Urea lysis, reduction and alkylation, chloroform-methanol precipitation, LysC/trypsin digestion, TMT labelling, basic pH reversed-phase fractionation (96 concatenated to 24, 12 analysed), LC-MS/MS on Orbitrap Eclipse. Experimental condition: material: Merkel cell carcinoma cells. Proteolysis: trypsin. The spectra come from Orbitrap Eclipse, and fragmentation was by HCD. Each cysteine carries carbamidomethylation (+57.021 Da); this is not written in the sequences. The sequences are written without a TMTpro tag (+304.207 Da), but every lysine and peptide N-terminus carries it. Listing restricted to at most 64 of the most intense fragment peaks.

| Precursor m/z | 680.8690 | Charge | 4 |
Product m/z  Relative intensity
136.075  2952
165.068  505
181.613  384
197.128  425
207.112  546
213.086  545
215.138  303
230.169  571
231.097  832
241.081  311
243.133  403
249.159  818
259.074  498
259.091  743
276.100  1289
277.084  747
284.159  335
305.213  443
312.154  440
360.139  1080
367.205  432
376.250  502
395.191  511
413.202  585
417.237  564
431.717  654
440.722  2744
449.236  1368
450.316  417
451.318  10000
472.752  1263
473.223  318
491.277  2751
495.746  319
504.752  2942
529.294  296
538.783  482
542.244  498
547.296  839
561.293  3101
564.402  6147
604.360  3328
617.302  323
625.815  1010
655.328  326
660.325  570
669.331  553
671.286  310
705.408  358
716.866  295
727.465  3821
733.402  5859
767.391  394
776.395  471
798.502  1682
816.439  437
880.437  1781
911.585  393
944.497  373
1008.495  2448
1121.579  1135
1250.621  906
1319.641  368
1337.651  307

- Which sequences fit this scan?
  ADLEM(+15.99)QIESLTEELAYLK
P(correct): 99%

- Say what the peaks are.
  - 136.075: Imm-Y
- 197.128: int(LT-H2O)
- 213.086: int(TE-H2O)
- 215.138: int(LT)
- 231.097: int(TE)
- 241.081: int(EE-H2O)
- 243.133: int(LE)
- 259.074: int(EM(+15.99)-H2O)
- 259.091: int(EE)
- 276.100: int(M(+15.99)Q)
- 277.084: int(EM(+15.99))
- 305.213: intact tag
- 360.139: int(TEE)
- 376.250: b1
- 451.318: y1
- 473.223: int(LTEE)
- 491.277: b2
- 564.402: y2
- 604.360: b3
- 705.408: a4
- 727.465: y3
- 733.402: b4
- 798.502: y4
- 816.439: b5-CH4SO
- 880.437: b5
- 911.585: y5
- 944.497: b6-CH4SO
- 1008.495: b6
- 1121.579: b7
- 1250.621: b8
- 1319.641: b9-H2O
- 1337.651: b9

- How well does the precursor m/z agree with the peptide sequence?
  We calculate m/z 680.8695, so the error is -0.7 ppm.